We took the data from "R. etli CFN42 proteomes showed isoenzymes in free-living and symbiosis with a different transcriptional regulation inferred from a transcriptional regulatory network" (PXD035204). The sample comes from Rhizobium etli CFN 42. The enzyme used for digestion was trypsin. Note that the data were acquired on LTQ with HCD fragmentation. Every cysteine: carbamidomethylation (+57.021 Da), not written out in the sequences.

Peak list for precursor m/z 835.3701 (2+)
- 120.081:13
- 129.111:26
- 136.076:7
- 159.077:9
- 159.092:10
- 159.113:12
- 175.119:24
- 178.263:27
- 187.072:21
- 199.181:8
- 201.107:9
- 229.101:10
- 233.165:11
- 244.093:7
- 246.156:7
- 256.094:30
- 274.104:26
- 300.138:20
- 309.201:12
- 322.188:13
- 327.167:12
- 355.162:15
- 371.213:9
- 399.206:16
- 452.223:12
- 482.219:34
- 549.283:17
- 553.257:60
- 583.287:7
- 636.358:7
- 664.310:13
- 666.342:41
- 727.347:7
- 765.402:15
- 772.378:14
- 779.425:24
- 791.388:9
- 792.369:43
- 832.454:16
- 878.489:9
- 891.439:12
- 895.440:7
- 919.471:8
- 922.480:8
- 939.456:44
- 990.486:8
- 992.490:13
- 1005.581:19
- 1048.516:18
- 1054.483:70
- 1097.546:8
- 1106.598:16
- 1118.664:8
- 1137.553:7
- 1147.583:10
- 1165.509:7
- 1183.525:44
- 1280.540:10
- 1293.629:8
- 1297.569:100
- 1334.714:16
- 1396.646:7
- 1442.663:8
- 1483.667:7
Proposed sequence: GESVNEDCLLACFR, probability 99%
Modified residues: only the fixed ones
Elemental formula: C68H108N20O25S2
Monoisotopic mass: 1668.7236 Da
Precursor mass error: +1.2 ppm
Share of listed intensity explained: 53%
Taxon: Rhizobium etli
Neutral mass: 1668.726 Da
Identified fragments:
Imm-F: 120.081
a2: 159.077
y1: 175.119
b2: 187.072
int NE: 244.093
b3-H2O: 256.094
b3: 274.104
y2: 322.188
b4-H2O: 355.162
y3: 482.219
y4: 553.257
y5: 666.342
y6: 779.425
y7: 939.456
y8: 1054.483
y9-H2O: 1165.509
y9: 1183.525
y10-NH3: 1280.540
y10: 1297.569
y11: 1396.646
y12: 1483.667